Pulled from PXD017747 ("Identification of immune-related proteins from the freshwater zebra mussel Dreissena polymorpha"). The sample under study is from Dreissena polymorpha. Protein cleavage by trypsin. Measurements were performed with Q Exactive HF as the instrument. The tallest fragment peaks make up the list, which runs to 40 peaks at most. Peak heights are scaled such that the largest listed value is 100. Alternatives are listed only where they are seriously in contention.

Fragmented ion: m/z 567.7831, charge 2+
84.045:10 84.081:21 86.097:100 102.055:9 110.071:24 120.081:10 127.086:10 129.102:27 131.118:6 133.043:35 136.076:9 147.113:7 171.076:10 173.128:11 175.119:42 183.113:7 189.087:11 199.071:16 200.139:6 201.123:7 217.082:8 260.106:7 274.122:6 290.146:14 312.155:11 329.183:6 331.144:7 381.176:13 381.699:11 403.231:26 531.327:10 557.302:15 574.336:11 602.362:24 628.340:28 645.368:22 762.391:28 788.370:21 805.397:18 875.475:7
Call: ESLC(cam)AK(carb)LDR
ID confidence: high, 90%
Theoretical neutral mass: 1133.5499 Da | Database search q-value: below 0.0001 | Taxon: Dreissena polymorpha | Residues whose order the peaks leave open: E1-S2
Peak identities: 175.119 y1, 290.146 y2, 403.231 y3, 574.336 y4, 645.368 y5, 805.397 y6, 217.082 b2, 557.302 y4-NH3, 628.340 y5-NH3, 788.370 y6-NH3, 199.071 b2-H2O, 312.155 b3-H2O, 102.055 a1, 189.087 a2, 173.128 internal-SL-CO, 183.113 internal-SL-H2O, 201.123 internal-SL, 274.122 internal-LC(cam), 84.045 Imm-E-H2O, 86.097 Imm-L/I, 133.043 Imm-C(cam)